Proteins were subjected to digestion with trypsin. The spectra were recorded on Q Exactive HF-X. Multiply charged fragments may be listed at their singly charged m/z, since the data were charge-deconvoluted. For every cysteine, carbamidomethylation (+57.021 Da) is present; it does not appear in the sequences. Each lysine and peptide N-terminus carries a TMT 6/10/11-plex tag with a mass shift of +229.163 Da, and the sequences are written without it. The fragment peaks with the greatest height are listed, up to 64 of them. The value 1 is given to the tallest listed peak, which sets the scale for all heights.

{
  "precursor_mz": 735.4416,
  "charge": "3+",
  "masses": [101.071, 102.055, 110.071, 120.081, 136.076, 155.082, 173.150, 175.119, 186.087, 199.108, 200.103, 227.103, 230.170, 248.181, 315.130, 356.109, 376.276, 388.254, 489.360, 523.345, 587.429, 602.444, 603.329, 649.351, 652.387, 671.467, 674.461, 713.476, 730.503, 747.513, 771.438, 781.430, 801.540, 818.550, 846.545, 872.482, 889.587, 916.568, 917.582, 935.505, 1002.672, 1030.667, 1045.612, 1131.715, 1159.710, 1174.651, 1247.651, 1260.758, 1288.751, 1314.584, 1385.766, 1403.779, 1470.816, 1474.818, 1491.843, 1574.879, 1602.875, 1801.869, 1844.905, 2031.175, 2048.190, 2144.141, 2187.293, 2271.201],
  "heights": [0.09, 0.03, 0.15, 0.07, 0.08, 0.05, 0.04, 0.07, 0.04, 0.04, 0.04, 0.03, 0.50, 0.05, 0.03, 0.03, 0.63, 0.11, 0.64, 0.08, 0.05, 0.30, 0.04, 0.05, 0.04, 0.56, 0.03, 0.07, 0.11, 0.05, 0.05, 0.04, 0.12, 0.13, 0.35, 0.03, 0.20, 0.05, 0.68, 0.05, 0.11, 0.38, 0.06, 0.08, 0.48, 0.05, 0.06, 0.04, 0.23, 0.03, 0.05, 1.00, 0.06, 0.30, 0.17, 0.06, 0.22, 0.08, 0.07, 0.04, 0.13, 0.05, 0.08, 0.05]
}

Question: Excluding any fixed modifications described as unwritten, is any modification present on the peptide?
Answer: No, none.

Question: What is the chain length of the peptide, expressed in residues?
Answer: Residue count: 14.

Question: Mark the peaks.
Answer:
- y1, 376.276
- y2, 489.360
- y3, 602.444
- y4, 730.503
- y5, 801.540
- y6, 916.568
- y7, 1045.612
- y8, 1174.651
- b1, 587.429
- b2, 674.461
- b3 2+, 388.254
- b4, 846.545
- b5, 917.582
- b6, 1030.667
- b7, 1159.710
- b8, 1288.751
- b9, 1403.779
- b10, 1474.818
- b11, 1602.875
- y4-NH3, 713.476
- b9-H2O, 1385.766
- a3, 747.513
- a4, 818.550
- a5, 889.587
- a6, 1002.672
- a7, 1131.715
- a8, 1260.758
- a11, 1574.879
- internal AQ, 200.103
- internal DAQ, 315.130
- imm. Q, 101.071
- imm. E, 102.055
- intact tag, 230.170

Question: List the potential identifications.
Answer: KSTAALEEDAQILK - high